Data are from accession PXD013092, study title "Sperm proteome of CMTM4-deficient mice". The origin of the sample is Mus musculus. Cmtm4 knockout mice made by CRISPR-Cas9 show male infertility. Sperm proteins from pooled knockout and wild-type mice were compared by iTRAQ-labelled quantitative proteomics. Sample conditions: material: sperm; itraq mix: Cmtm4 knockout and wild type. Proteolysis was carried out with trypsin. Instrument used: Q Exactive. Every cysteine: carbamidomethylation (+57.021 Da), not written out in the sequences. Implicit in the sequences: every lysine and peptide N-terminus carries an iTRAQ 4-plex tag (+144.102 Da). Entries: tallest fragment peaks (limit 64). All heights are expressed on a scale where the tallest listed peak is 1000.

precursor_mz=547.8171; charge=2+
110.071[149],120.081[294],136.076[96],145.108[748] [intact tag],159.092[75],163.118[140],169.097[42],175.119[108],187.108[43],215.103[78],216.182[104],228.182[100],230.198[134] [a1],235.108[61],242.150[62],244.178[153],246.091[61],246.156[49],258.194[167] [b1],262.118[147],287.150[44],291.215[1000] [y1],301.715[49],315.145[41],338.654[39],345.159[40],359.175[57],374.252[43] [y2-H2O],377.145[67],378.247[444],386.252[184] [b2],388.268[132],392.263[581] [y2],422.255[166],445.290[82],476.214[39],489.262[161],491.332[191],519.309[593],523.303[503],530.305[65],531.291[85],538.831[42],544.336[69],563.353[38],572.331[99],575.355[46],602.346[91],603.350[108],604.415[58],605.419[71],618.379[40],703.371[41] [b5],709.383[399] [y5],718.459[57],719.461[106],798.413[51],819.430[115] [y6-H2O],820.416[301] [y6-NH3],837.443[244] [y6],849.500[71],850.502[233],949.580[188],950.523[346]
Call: LQETSTK
Probability correct: 0.80
Also possible: none
Observed mass: 1093.620 Da